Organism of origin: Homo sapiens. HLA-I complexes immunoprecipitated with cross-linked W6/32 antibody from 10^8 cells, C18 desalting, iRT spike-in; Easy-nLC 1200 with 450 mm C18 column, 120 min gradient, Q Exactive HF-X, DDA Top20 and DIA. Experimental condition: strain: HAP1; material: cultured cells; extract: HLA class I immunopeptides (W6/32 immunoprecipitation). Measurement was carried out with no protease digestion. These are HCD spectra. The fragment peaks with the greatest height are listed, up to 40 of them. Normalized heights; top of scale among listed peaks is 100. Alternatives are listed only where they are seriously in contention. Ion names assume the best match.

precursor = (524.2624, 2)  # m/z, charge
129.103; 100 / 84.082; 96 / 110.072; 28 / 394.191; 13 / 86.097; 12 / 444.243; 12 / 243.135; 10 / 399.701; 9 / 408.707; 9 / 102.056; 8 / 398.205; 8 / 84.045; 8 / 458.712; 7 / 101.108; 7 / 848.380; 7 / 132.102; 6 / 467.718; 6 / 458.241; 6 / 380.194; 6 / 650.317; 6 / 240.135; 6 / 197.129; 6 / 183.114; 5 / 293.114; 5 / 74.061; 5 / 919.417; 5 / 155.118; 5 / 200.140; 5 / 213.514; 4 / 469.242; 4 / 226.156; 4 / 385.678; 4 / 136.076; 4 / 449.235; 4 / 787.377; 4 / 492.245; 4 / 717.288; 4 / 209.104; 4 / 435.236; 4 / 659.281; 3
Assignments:
- 132.102: y1 +I
- 398.205: y3 +HE
- 469.242: y4 +A
- 848.380: y7 +YSE
- 919.417: y8 +A
- 200.140: b2 +KA
- 650.317: b6
- 787.377: b7 +H
- 394.191: b7++
- 458.712: b8++ +E
- 243.135: y2-H2O
- 380.194: y3-H2O
- 183.114: b2-NH3
- 385.678: b7-NH3++
- 101.108: a1
- 84.045: imm. E-H2O
- 84.082: imm. K-NH3
- 86.097: imm. L/I
- 102.056: imm. E
- 110.072: imm. H
- 136.076: imm. Y
Best hit: KAYSEAHEI
How sure: 99%
Error: +6.7 ppm
Intensity explained: 56%
Bond coverage: 6 of 8
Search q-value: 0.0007
Protein match: 14-3-3 protein gamma (YWHAG, P61981)